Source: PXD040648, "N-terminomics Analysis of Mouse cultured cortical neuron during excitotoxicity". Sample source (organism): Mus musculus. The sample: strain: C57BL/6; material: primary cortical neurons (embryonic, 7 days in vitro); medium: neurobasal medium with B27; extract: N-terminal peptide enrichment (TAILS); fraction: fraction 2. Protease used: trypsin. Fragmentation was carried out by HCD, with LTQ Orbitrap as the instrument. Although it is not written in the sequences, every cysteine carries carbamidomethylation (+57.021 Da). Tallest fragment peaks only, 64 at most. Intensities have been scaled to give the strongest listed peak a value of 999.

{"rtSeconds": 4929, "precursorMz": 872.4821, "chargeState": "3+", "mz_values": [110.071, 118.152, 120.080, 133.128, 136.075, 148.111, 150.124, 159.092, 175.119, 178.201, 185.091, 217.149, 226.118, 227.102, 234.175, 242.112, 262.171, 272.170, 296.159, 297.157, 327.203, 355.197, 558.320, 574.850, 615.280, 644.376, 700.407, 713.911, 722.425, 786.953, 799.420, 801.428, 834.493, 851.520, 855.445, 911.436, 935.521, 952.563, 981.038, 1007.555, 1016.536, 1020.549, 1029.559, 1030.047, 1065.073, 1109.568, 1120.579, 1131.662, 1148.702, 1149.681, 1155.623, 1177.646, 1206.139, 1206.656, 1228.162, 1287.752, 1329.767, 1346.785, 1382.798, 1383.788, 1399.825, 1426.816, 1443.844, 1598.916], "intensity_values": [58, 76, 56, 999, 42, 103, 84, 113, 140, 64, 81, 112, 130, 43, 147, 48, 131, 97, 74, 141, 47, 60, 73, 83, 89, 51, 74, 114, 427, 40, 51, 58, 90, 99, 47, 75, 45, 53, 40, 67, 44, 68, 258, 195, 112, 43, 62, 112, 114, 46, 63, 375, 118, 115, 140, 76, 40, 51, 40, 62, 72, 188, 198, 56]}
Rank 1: [+32.0564]-QTPQAPSGLMEPPTPVTPVVQRPR (90%)
Modifications: a deuterated dimethyl label on the N-terminus
Chemical formula: C115H187[2H]4N33O34S
Precursor mass error: +1.6 ppm
Matched intensity: 71%
From protein: Synapsin-3 (Syn3, Q8JZP2)
Protein positions: 69-92
Protein's organism: Mus musculus
Neutral mass: 2614.424 Da
Order taken from the database: P3-Q4, S7-G8, L9-M10, P13-T14, P15-V16, P18-R22
Fragment assignments: [(133.128, "a1"), (722.425, "y13²⁺"), (1177.646, "y22²⁺"), (1029.559, "y19²⁺"), (1443.844, "y13"), (1426.816, "y13-NH3"), (234.175, "a2"), (297.157, "PQA internal"), (175.119, "y1"), (1228.162, "y23²⁺"), (262.171, "b2"), (226.118, "PQ internal"), (1148.702, "y10"), (713.911, "y13-NH3²⁺"), (1065.073, "y20²⁺"), (1131.662, "y10-NH3"), (851.520, "y7"), (272.170, "y2"), (834.493, "y7-NH3"), (615.280, "PSGLME internal"), (574.850, "y10²⁺"), (185.091, "PS internal"), (296.159, "PPT internal"), (558.320, "b5"), (1020.549, "y19-H2O²⁺"), (1120.579, "y21-NH3²⁺"), (355.197, "PSGL internal"), (952.563, "y8"), (799.420, "b8"), (1346.785, "y12"), (242.112, "PSG internal"), (327.203, "VVQ internal"), (227.102, "EP internal"), (1329.767, "y12-NH3"), (786.953, "y14²⁺"), (981.038, "y18²⁺")]